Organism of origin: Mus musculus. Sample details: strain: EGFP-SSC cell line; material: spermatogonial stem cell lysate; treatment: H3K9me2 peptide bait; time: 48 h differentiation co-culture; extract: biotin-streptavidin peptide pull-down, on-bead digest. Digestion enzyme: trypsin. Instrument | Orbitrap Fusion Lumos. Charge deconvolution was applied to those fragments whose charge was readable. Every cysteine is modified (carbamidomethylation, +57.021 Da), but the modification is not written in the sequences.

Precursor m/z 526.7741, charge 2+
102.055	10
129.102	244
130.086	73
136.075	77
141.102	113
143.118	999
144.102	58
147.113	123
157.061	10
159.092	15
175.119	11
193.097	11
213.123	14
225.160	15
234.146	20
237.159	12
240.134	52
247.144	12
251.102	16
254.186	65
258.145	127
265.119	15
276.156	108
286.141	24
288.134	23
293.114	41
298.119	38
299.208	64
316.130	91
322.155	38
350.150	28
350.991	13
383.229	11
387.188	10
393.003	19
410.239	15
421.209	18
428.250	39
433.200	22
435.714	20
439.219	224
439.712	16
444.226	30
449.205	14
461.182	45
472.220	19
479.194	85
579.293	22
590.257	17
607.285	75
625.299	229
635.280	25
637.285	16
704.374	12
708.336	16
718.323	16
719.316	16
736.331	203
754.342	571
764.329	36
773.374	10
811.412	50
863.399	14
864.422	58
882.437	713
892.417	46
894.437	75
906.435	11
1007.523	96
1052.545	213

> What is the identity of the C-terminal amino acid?
The residue is lysine (K).

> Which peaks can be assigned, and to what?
[(147.113, "y1"), (276.156, "y2"), (439.219, "y3"), (625.299, "y4"), (428.250, "b4"), (906.435, "b7"), (129.102, "y1-H2O"), (130.086, "y1-NH3"), (258.145, "y2-H2O"), (421.209, "y3-H2O"), (607.285, "y4-H2O"), (225.160, "b2-NH3"), (410.239, "b4-H2O"), (1052.545, "precursor"), (461.182, "internal WYE-H2O"), (479.194, "internal WYE"), (102.055, "immonium E"), (136.075, "immonium Y"), (159.092, "immonium W")]

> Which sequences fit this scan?
#1 KIEGWYEK	90%
#2 KIGEWYEK	5%
Two adjacent residues could be the other way round.